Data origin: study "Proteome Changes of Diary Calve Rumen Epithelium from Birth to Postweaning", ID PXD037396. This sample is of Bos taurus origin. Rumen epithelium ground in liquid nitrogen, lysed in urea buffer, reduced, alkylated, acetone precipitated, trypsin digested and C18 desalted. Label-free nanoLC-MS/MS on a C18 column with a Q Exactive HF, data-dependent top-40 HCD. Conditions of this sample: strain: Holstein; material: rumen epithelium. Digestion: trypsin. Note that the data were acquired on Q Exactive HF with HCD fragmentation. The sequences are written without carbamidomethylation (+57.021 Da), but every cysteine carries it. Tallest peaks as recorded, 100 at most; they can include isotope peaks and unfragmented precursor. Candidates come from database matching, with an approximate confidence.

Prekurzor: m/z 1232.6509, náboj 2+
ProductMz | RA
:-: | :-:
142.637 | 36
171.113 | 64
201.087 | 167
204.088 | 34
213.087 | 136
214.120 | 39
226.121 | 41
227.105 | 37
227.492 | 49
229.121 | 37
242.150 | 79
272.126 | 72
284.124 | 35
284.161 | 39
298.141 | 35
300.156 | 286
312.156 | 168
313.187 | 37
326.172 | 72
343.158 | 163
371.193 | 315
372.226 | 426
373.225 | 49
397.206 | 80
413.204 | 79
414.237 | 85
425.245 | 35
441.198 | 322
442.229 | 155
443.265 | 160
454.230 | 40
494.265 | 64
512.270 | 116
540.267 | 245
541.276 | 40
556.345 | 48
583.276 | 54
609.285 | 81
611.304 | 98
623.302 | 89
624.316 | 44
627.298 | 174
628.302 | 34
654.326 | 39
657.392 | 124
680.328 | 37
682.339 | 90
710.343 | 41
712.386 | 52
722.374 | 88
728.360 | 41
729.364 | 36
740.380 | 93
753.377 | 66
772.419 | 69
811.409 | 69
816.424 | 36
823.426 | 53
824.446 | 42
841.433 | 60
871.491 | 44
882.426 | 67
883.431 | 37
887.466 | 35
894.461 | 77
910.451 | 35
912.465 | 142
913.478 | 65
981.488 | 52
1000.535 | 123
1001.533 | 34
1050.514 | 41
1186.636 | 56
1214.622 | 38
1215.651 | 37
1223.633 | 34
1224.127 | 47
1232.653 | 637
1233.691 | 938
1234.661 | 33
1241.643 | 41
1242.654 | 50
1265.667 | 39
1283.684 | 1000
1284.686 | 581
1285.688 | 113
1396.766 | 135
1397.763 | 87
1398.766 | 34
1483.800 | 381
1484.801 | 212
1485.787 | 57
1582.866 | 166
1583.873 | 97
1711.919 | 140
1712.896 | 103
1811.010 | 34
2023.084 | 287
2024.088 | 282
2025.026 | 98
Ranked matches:
#1 AEVAAPDVEVSLPSVEVDTLAPGAK, 99%
Calculated mass: 2463.2745 Da
Precursor mass error: +5.2 ppm
Matched intensity: 69%
Backbone bonds with an ion: 17 of 24
Residues whose order the peaks leave open: A1-E2, P6-V8, S14-V15, P22-K25
Annotation:
1283.684  y13
1232.653  p++
1284.686  y13 iso1
372.226  y4
1483.800  y15
441.198  int(PDVE)
371.193  b4
2023.084  y20
300.156  b3
2024.088  y20 iso1
540.267  int(PDVEV)
1484.801  y15 iso1
627.298  int(PDVEVS)
312.156  int(PDV)
201.087  b2
1582.866  y16
443.265  y5
442.229  b5
1711.919  y17
213.087  int(PD)
1396.766  y14
657.392  y7
1000.535  y10
512.270  int(PSVEV)
1285.688  y13 iso2
1583.873  y16 iso1
1397.763  y14 iso1
414.237  a5
242.150  int(VAA)
413.204  int(PSVE)
772.419  y8
882.426  b9
753.377  b8
171.113  int(VA)
1186.636  y12
981.488  b10
556.345  y6
1224.127  p-H2O++ iso1
871.491  y9
226.121  int(APG)
1050.514  b11-H2O
541.276  int(PDVEV) iso1
284.161  int(PSV)
1265.667  y13-H2O
229.121  int(EV)
883.431  b9 iso1
284.124  int(APD)
628.302  int(PDVEVS) iso1
1223.633  p-H2O++
1001.533  y10 iso1
1398.766  y14 iso2